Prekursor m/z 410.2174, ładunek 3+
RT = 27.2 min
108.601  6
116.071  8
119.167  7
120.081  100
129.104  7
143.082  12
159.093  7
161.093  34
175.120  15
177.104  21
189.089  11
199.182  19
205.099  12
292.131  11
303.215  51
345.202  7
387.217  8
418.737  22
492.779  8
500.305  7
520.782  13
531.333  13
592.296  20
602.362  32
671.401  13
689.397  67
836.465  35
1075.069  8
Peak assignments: 175.120 is y1 +R, 303.215 is y2 +K, 531.333 is y4 +LD, 602.362 is y5 +A, 689.397 is y6 +S, 345.202 is y6^2, 836.465 is y7 +F, 418.737 is y7^2, 520.782 is y9^2 +GF, 189.089 is b2 +TS, 161.093 is a2, 177.104 is internal GF-CO, 205.099 is internal GF, 292.131 is internal SGF, 120.081 is immonium F
Hits:
  TSGFFSALDKR - 0.99
Calculated mass: 1227.6248 Da | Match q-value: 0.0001 | Neutral mass: 1227.630 Da | Order not shown by the fragments: T1-S2, G3-F4, L8-D9

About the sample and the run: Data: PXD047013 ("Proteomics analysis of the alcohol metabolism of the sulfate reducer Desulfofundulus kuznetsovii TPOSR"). Taxonomy: Desulfofundulus sp. TPOSR. Sample details: strain: TPOSR (DSM 110707); genome: GCF_011393055.1; material: cells; treatment: lactate (20 mM) as electron donor; time: mid-exponential phase. Digested with trypsin. Which instrument and fragmentation? Orbitrap Exploris 480 and HCD.